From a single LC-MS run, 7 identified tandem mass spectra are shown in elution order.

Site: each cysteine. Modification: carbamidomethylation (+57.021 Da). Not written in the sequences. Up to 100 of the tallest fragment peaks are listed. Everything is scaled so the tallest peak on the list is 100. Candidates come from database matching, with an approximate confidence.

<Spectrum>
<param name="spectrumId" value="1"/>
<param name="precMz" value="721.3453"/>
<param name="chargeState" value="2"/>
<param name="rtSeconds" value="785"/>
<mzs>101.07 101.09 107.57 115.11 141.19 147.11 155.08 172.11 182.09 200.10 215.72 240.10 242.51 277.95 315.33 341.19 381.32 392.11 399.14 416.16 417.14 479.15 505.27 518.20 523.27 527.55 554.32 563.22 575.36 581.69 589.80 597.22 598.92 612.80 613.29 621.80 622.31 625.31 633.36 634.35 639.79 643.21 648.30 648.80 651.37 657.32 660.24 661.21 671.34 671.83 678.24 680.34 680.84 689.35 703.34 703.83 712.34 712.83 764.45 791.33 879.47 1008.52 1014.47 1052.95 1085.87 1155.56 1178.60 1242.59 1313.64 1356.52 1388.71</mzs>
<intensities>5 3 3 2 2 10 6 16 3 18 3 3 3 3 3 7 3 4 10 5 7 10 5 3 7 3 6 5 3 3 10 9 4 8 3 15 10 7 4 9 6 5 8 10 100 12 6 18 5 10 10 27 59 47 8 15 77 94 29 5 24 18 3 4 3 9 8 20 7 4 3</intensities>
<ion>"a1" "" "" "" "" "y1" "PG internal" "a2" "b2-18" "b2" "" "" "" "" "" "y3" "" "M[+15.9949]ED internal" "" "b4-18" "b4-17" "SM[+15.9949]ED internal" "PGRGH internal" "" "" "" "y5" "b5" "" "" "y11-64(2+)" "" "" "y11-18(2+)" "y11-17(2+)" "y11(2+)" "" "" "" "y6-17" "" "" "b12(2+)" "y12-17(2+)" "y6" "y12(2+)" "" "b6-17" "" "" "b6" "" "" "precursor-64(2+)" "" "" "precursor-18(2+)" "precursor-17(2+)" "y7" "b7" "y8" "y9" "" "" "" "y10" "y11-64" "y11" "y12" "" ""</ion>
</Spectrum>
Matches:
- QASM[+15.9949]EDIPGRGHK | 99%
Calculated monoisotopic mass: 1440.6780 Da; Bond coverage: 10 of 12

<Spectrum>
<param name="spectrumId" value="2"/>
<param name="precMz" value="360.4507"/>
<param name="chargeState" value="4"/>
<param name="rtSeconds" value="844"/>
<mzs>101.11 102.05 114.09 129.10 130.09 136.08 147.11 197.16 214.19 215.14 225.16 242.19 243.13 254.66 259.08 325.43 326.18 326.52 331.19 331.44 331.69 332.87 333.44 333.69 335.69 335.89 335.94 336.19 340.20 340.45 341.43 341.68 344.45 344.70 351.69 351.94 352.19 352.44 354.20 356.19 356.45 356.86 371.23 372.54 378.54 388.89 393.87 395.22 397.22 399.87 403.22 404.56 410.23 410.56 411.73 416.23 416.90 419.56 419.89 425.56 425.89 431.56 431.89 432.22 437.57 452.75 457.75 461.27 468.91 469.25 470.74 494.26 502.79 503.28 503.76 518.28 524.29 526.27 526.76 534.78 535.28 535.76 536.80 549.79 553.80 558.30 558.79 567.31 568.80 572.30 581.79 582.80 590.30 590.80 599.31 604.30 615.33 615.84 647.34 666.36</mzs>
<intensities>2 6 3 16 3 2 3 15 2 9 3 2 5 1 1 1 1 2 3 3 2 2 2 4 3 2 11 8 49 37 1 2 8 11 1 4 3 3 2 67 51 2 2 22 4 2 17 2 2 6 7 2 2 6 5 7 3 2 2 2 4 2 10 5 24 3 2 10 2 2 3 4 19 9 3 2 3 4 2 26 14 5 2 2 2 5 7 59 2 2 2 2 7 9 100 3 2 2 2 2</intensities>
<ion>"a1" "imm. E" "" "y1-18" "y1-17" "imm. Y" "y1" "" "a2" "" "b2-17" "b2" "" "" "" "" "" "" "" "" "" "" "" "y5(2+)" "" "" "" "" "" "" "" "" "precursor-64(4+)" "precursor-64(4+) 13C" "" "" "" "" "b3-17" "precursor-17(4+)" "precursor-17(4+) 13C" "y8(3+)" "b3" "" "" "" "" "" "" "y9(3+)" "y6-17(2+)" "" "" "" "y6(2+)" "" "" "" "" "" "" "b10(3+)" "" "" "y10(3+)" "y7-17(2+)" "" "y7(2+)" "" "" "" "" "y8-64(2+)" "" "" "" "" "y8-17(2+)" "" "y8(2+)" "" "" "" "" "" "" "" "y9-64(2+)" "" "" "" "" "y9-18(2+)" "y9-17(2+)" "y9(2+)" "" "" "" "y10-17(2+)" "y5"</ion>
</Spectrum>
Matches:
- KIEM[+15.9949]VRAYREK | 99%
Calculated monoisotopic mass: 1437.7762 Da; Bond coverage: 7 of 10

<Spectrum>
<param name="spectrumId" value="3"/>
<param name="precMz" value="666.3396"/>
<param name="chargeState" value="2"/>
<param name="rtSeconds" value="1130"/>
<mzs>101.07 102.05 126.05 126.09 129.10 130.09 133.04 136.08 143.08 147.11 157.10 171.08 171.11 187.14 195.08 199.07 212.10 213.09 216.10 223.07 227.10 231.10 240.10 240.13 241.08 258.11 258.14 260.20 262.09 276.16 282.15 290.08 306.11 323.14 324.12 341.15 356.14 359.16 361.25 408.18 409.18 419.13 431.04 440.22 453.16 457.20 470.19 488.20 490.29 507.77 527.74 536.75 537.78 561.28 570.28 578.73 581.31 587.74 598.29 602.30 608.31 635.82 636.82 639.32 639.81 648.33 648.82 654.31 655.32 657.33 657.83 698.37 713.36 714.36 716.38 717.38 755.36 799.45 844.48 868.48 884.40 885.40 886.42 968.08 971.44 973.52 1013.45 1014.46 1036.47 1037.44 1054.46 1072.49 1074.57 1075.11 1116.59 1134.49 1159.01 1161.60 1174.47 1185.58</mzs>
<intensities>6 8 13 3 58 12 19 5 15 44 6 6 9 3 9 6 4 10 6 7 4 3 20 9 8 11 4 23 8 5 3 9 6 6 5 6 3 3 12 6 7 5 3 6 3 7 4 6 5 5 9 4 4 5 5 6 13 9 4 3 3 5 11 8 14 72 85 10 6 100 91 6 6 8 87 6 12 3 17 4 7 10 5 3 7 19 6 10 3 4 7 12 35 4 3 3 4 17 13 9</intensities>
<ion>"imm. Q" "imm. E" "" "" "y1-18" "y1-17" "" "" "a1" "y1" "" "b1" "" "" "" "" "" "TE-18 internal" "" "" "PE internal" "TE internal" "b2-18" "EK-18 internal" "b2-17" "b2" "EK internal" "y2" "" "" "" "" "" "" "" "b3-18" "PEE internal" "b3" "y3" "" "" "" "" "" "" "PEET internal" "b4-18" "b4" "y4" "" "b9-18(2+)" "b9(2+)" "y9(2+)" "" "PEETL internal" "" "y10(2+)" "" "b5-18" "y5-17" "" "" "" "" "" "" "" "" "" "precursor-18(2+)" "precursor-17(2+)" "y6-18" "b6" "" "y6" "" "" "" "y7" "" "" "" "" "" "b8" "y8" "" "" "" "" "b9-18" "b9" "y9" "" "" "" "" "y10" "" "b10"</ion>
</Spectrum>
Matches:
- [+42.0106]-QSTEKPEETLK | 99%
Calculated monoisotopic mass: 1330.6616 Da; Bond coverage: 10 of 10

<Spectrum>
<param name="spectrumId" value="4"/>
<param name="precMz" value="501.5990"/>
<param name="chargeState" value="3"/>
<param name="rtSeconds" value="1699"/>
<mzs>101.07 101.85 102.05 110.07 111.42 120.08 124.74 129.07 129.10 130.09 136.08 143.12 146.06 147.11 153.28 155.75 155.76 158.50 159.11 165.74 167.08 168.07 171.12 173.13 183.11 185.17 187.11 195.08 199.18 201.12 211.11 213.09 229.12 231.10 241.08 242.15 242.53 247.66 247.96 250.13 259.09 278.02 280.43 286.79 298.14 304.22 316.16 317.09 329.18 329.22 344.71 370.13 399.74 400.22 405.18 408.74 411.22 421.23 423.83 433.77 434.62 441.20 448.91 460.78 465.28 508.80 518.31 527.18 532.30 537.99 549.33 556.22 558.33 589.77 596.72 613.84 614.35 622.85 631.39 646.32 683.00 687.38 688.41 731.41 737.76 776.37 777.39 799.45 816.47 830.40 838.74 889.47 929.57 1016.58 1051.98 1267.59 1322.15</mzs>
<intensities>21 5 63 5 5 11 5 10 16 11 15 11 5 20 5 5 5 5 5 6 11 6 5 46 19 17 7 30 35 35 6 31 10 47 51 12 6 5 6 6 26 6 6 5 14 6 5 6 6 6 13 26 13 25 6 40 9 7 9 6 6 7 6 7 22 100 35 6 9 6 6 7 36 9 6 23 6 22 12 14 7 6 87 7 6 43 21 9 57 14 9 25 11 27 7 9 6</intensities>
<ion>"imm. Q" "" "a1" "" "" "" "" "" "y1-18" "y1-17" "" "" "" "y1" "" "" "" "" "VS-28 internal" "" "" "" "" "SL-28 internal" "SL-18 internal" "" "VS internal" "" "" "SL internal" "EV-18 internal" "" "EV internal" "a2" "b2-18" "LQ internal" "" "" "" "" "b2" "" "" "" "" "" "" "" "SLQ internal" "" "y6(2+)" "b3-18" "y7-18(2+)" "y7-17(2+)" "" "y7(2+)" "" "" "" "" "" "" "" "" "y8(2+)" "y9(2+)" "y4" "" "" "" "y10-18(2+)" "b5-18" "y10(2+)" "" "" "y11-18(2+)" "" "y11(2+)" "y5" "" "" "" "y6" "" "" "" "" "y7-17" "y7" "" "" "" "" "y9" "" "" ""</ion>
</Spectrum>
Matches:
- EEEVSLQGINTRK | 99%
Calculated monoisotopic mass: 1501.7736 Da; Bond coverage: 9 of 12

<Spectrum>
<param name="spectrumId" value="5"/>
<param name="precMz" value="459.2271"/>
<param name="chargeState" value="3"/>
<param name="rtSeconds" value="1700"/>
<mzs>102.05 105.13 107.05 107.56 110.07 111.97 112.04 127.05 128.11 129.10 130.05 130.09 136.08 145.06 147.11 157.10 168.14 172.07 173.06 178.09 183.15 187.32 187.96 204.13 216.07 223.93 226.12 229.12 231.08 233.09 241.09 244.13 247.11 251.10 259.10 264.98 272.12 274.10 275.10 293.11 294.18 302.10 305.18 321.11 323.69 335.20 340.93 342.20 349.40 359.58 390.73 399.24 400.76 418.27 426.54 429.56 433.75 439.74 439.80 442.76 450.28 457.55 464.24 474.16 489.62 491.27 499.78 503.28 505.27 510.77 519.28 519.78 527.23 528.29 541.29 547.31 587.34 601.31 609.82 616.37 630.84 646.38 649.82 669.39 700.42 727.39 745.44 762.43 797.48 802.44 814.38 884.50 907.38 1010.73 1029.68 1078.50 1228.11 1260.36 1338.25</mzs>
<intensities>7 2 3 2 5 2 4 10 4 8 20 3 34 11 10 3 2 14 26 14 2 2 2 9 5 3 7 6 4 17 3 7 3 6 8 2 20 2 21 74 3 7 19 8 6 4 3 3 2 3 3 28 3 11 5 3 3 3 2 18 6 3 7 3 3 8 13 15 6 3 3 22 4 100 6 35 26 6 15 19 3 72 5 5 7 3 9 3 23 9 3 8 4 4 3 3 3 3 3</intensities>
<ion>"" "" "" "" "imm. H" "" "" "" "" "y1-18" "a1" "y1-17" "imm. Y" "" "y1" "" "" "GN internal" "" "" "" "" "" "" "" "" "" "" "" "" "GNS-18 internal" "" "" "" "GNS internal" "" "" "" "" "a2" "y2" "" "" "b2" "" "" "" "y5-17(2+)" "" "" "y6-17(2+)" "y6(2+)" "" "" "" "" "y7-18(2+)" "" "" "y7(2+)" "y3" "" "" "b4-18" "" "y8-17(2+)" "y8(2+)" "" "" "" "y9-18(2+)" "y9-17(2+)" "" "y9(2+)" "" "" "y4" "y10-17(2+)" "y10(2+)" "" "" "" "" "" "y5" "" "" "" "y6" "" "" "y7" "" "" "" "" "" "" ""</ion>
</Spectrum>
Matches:
- [+42.0106]-DYGNSPLHRFK | 99%
Calculated monoisotopic mass: 1374.6680 Da; Bond coverage: 10 of 10

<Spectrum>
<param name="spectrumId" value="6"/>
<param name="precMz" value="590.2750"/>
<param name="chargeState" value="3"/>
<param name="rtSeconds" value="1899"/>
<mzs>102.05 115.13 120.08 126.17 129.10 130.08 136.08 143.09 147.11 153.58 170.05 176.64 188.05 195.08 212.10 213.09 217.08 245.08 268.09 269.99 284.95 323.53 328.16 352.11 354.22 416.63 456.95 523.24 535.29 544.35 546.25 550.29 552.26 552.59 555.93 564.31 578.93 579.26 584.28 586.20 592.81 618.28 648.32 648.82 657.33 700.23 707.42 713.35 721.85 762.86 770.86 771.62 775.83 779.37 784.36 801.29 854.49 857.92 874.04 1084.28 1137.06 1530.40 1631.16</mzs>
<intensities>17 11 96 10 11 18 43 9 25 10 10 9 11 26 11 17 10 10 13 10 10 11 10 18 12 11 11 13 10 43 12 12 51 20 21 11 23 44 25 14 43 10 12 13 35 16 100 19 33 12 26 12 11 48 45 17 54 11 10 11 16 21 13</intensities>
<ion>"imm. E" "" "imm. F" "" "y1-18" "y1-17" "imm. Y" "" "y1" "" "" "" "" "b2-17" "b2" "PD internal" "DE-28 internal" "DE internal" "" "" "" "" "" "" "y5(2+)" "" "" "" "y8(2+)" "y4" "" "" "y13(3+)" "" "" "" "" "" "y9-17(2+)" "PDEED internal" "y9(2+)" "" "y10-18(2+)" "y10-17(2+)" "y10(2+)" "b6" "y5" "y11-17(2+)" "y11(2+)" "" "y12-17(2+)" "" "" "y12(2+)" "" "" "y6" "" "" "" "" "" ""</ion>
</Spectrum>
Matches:
- NPDEEDNTFYQRLK | 99%
Calculated monoisotopic mass: 1767.8064 Da; Bond coverage: 10 of 13

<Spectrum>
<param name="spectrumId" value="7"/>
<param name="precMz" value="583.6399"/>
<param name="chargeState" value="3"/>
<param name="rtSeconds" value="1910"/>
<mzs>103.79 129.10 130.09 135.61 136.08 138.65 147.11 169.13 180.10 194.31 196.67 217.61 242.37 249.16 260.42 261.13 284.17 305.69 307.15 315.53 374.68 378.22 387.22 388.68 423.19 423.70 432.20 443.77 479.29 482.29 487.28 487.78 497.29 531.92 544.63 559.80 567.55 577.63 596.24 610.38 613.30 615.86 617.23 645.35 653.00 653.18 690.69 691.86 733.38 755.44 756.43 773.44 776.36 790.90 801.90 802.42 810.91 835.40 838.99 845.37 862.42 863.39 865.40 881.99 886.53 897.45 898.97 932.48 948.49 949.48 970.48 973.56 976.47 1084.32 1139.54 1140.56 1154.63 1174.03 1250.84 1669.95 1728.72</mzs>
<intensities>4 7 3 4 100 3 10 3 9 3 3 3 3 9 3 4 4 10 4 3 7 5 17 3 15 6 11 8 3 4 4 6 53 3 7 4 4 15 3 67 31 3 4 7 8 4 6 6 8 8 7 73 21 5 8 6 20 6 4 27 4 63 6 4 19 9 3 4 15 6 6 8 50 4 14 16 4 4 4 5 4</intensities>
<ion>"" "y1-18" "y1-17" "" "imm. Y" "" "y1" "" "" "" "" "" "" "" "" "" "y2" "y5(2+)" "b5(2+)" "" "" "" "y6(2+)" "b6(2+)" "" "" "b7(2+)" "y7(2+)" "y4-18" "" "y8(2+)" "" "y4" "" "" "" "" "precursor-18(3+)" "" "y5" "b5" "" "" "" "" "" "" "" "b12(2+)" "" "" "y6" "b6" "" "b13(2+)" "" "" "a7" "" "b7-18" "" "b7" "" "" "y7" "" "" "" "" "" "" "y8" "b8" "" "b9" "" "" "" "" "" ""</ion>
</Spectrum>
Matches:
- [+42.0106]-ERVGEYSLYIGRHK | 99%
Calculated monoisotopic mass: 1747.9006 Da; Bond coverage: 8 of 13

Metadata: The sample is from Homo sapiens. The proteins underwent trypsin digestion. Fragmentation type: HCD.